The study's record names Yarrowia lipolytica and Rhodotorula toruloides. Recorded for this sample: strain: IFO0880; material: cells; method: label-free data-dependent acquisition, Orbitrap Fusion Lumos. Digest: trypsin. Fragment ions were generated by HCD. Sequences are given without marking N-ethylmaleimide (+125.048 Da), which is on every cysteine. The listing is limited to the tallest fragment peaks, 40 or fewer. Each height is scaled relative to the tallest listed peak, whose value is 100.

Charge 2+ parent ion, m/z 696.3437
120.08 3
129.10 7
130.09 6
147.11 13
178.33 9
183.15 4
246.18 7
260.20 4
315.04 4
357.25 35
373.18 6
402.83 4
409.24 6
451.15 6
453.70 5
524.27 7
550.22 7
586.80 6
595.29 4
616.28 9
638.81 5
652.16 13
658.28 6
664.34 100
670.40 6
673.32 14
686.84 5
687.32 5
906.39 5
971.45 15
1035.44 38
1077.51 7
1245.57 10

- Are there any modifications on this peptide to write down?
  Yes, namely oxidation on M5.

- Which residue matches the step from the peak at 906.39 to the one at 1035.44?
  For a gap of 129.05, the match is glutamate (E), with residue mass 129.04.

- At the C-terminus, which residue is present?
  K (lysine).

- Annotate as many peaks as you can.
  147.11 (y1+) | 260.20 (y2+) | 357.25 (y3+) | 670.40 (y6+) | 373.18 (b3+) | 906.39 (b8+) | 453.70 (b8++) | 1035.44 (b9+) | 1245.57 (b11+) | 129.10 (y1-H2O+) | 130.09 (y1-NH3+) | 658.28 (b6-CH4SO+) | 971.45 (b9-CH4SO+) | 664.34 (prec-CH4SO++) | 451.15 (int(TDSM[Oxidation]))

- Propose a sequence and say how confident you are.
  {"RTDSM[Oxidation]DALEPLK": "99%"}

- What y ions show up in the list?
  y1, y2, y3 and y6.